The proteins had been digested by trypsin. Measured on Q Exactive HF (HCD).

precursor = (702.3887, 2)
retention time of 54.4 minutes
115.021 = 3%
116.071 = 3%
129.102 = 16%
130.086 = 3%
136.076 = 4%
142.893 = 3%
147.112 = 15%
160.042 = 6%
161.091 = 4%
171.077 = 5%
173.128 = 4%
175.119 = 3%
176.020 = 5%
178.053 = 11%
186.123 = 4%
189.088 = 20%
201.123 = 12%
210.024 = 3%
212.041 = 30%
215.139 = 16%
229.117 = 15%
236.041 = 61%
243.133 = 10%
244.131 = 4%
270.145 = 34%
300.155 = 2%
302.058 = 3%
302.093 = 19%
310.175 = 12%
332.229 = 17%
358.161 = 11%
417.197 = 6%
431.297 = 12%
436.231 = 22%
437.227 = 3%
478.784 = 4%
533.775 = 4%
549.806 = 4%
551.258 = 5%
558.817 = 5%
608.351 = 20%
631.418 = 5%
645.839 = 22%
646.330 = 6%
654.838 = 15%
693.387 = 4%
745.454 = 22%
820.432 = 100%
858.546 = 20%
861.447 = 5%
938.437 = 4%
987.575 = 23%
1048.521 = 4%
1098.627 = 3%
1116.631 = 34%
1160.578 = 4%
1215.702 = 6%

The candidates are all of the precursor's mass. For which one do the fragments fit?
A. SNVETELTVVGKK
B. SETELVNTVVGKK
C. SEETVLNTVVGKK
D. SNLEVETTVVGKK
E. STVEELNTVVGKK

The peptide is STVEELNTVVGKK (E).

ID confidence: confident, 99%
Assigned peaks:
1116.631,y10
270.145,b3-18
987.575,y9
745.454,y7
858.546,y8
189.088,b2
608.351,y11^2
332.229,y3
129.102,y1-18
147.112,y1
431.297,y4
358.161,int(VEE)
417.197,b4
1215.702,y11
171.077,b2-18
631.418,y6
558.817,y10^2
693.387,precursor-18^2
549.806,y10-18^2
161.091,a2
1098.627,y10-18
130.086,y1-17